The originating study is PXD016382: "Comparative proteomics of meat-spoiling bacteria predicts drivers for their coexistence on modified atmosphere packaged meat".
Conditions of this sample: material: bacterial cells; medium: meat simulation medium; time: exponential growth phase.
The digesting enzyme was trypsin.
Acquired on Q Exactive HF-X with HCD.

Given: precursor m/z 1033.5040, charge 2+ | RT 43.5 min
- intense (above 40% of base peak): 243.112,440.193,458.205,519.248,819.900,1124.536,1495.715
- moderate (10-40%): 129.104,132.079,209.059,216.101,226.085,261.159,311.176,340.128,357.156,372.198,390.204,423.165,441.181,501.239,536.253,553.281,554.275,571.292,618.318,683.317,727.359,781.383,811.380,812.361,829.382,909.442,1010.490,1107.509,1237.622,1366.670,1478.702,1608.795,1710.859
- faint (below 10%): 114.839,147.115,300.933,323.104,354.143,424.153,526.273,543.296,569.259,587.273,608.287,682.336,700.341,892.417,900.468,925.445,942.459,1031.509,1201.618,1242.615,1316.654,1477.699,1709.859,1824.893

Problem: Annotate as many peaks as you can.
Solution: 129.104 is y1-H2O+ | 147.115 is y1+ | 216.101 is int NT | 226.085 is b2-NH3+ | 243.112 is b2+ | 261.159 is y2+ | 340.128 is b3-NH3+ | 357.156 is b3+ | 390.204 is y3+ | 440.193 is b4-H2O+ | 441.181 is b4-NH3+ | 458.205 is b4+ | 501.239 is y4-H2O+ | 519.248 is y4+ | 543.296 is a5+ | 553.281 is b5-H2O+ | 571.292 is b5+ | 618.318 is y5+ | 700.341 is b6+ | 781.383 is y6+ | 829.382 is b7+ | 892.417 is y7-NH3+ | 909.442 is y7+ | 925.445 is b8-NH3+ | 942.459 is b8+ | 1010.490 is y8+ | 1107.509 is y9-NH3+ | 1124.536 is y9+ | 1237.622 is y10+ | 1366.670 is y11+ | 1477.699 is y12-H2O+ | 1478.702 is y12-H2O+ isotope | 1495.715 is y12+ | 1608.795 is y13+ | 1709.859 is y14+ | 1710.859 is y14+ isotope

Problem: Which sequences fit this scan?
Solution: NQNTIEEINTQYVEENK
Certainty: 99%
Lower-ranked matches: n/a

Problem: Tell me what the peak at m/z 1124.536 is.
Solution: That's y9+ at m/z 1124.536, in other words the last 9 residues (NTQYVEENK), charge 1+.

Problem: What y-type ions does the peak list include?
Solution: y1, y2, y3, y4, y5, y6, y7, y8, y9, y10, y11, y12, y13 and y14.

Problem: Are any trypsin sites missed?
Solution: None.